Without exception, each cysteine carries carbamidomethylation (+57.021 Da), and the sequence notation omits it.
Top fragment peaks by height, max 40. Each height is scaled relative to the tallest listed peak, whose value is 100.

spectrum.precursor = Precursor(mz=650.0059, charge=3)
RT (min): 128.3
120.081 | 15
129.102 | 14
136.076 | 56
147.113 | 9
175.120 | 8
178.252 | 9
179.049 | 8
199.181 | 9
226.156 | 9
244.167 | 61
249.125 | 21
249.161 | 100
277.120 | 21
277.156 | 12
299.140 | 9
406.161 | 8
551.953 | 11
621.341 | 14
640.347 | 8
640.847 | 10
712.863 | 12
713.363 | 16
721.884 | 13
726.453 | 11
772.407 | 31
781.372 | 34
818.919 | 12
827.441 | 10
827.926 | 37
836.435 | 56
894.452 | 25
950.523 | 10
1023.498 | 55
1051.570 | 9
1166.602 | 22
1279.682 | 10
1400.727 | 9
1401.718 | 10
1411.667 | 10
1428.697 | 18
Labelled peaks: no assignments
Suggested sequence: no confident match

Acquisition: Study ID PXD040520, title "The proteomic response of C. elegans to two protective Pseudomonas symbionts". The sample comes from Caenorhabditis elegans. Conditions of this sample: material: whole body; genotype: wild type; treatment: Pseudomonas lurida MYb11; time: 12 h post L4 (young adult); medium: peptone-free medium plates. Digest: trypsin. Instrument = Orbitrap Fusion Lumos; fragmentation = HCD.